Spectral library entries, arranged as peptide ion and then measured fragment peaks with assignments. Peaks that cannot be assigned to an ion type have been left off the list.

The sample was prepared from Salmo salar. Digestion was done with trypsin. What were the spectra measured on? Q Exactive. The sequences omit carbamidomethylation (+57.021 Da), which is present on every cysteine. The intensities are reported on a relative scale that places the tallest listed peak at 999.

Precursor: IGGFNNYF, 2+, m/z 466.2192
    mz[166.086]=999 "y1"
    mz[228.134]=272 "b3"
    mz[262.118]=366 "internal GGF"
    mz[329.151]=113 "y2"
    mz[376.163]=202 "internal FNN"
    mz[489.248]=141 "b5"
    mz[586.263]=272 "b6-NH3"
    mz[603.287]=124 "b6"
    mz[687.280]=22 "y5-NH3"
    mz[704.301]=74 "y5"
Posterior probability: 95%

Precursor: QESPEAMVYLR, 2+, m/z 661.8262
    mz[175.119]=532 "y1"
    mz[199.107]=239 "internal PE-CO"
    mz[227.102]=441 "internal PE"
    mz[240.097]=455 "b2-H2O"
    mz[288.203]=168 "y2"
    mz[298.140]=290 "internal PEA"
    mz[327.130]=305 "b3-H2O"
    mz[345.140]=136 "b3"
    mz[429.181]=64 "internal PEAM"
    mz[451.267]=274 "y3"
    mz[489.756]=139 "y8(2+)"
    mz[550.337]=354 "y4"
    mz[554.216]=73 "b5-NH3"
    mz[652.819]=302 "prec-H2O(2+)"
    mz[681.378]=498 "y5"
    mz[752.412]=836 "y6"
    mz[863.437]=142 "y7-H2O"
    mz[881.453]=429 "y7"
    mz[978.506]=999 "y8"
    mz[1065.541]=778 "y9"
    mz[1194.573]=66 "y10"
Posterior probability: 99%

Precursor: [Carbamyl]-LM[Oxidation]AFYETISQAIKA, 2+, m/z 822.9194
    mz[157.097]=140 "b1"
    mz[201.123]=103 "y2-NH3"
    mz[216.098]=62 "internal SQ"
    mz[218.150]=340 "y2"
    mz[287.135]=151 "internal SQA"
    mz[304.132]=999 "b2"
    mz[366.146]=64 "internal M[Oxidation]AF"
    mz[375.169]=741 "b3"
    mz[400.218]=87 "internal ISQA"
    mz[494.242]=44 "a4"
    mz[513.301]=49 "y5-NH3"
    mz[522.237]=248 "b4"
    mz[530.328]=46 "y5"
    mz[617.362]=159 "y6"
    mz[685.299]=49 "b5"
    mz[730.443]=39 "y7"
    mz[831.497]=100 "y8"
    mz[897.380]=26 "b7-H2O"
    mz[943.499]=11 "y9-NH3"
    mz[960.540]=118 "y9"
    mz[1010.465]=15 "b8-H2O"
    mz[1105.590]=14 "y10-H2O"
    mz[1123.595]=233 "y10"
    mz[1270.670]=91 "y11"
    mz[1323.675]=12 "y12-H2O"
    mz[1341.706]=82 "y12"
Posterior probability: 90%